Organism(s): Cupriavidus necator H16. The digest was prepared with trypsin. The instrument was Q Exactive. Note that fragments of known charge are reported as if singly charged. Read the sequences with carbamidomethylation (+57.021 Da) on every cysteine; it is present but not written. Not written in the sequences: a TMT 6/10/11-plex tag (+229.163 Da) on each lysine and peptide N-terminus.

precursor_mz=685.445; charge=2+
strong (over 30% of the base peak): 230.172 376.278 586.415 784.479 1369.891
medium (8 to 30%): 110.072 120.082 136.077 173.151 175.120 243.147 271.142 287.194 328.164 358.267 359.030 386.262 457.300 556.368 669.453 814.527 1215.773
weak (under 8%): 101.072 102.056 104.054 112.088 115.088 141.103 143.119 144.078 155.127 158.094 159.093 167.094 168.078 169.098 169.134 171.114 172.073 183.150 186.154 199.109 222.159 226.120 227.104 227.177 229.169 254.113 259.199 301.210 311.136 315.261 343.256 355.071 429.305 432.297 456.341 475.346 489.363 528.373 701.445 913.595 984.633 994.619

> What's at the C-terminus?
Lysine, written K.

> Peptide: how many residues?
A total of 9 residues.

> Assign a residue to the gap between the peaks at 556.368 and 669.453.
For a gap of 113.085, the match is leucine or isoleucine (L/I), with residue mass 113.084.

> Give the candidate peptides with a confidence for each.
GVAVLDPLK
How sure: near certain, 99%

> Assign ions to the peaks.
376.278: y1
489.363: y2
586.415: y3
701.445: y4
814.527: y5
913.595: y6
984.633: y7
287.194: b1
386.262: b2
457.300: b3
556.368: b4
669.453: b5
784.479: b6
994.619: b8
259.199: a1
358.267: a2
429.305: a3
528.373: a4
1369.891: p
143.119: internal VA-CO
171.114: internal VA
230.172: tag ion

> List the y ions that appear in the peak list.
y1, y2, y3, y4, y5, y6 and y7.